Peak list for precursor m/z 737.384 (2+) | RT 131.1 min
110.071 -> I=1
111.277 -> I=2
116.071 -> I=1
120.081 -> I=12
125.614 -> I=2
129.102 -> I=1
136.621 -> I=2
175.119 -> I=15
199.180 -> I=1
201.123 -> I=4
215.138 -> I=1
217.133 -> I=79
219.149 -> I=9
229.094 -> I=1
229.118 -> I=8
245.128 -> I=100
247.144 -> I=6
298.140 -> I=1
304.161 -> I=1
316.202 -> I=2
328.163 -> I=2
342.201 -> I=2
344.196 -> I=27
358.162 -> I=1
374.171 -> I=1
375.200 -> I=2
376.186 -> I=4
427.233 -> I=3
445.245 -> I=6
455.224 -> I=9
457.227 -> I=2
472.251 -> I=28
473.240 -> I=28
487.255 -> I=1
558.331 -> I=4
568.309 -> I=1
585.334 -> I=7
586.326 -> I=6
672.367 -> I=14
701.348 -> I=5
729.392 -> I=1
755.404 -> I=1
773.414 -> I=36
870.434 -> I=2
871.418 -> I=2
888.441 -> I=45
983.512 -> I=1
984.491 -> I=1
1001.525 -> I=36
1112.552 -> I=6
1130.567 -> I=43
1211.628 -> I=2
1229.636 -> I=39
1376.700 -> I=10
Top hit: PFVELDTSLPAER
Estimated confidence: secure
Modifications: none | Formula: C66H104N16O22 | Monoisotopic mass: 1472.7511 Da | Share of listed intensity explained: 96% | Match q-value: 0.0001 | Residues the ladder does not order: none
Ions assigned:
mz,ion
120.08,imm(F)
175.12,y1
201.12,internal-SL
217.13,a2
219.15,internal-FV-CO
229.12,internal-VE
245.13,b2
247.14,internal-FV
298.14,internal-PAE
304.16,y2
316.20,a3
342.20,internal-VEL
344.20,b3
358.16,internal-ELD
375.20,y3
376.19,internal-FVE
445.25,a4
455.22,b4-H2O
457.23,internal-VELD
472.25,y4
473.24,b4
558.33,a5
568.31,b5-H2O
585.33,y5
586.33,b5
672.37,y6
701.35,b6
755.40,y7-H2O
773.41,y7
870.43,y8-H2O
871.42,b8-H2O
888.44,y8
983.51,y9-H2O
1001.53,y9
1112.55,y10-H2O
1130.57,y10
1211.63,y11-H2O
1229.64,y11
1376.70,y12

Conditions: Sampled organism(s): Taeniopygia guttata. Sample details: run type: fraction series; extract: RIPA buffer protein extract, SDS-PAGE in-gel tryptic digest. Digest: trypsin. Instrument: Q Exactive (fragmentation by HCD).